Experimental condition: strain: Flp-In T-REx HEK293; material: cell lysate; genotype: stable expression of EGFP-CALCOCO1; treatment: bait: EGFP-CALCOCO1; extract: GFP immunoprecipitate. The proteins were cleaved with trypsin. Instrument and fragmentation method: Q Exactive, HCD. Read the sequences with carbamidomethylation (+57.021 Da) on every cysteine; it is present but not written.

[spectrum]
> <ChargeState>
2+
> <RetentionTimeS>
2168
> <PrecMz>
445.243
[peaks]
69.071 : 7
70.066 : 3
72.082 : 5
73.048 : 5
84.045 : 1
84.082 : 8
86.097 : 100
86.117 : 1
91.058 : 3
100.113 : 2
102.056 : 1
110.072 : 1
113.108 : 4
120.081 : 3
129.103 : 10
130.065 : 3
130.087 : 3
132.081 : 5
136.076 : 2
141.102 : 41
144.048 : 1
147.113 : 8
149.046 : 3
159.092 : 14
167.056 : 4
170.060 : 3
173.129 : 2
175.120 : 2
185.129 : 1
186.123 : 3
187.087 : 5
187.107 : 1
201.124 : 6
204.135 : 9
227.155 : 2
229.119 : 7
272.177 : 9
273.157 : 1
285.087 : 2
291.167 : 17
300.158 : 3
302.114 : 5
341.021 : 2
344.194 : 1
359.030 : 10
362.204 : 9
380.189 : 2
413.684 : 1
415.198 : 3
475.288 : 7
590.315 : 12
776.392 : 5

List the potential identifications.
* IWDLASGK (prob. 0.99)

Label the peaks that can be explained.
Imm-L/I at 86.097 | y3 at 291.167 | Imm-W at 159.092 | y6 at 590.315 | y1-H2O at 129.103 | y2 at 204.135 | y4 at 362.204 | a2 at 272.177 | Imm-K-NH3 at 84.082 | y1 at 147.113 | internal DL at 229.119 | y5 at 475.288 | internal DL-CO at 201.124 | internal WD at 302.114 | y7 at 776.392 | internal DLA at 300.158 | b3 at 415.198 | y1-NH3 at 130.087 | y2-H2O at 186.123 | y7-NH3++ at 380.189 | y3-H2O at 273.157 | internal LA at 185.129 | y4-H2O at 344.194 | y2-NH3 at 187.107

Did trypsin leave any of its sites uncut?
None.

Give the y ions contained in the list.
y1, y2, y3, y4, y5, y6 and y7.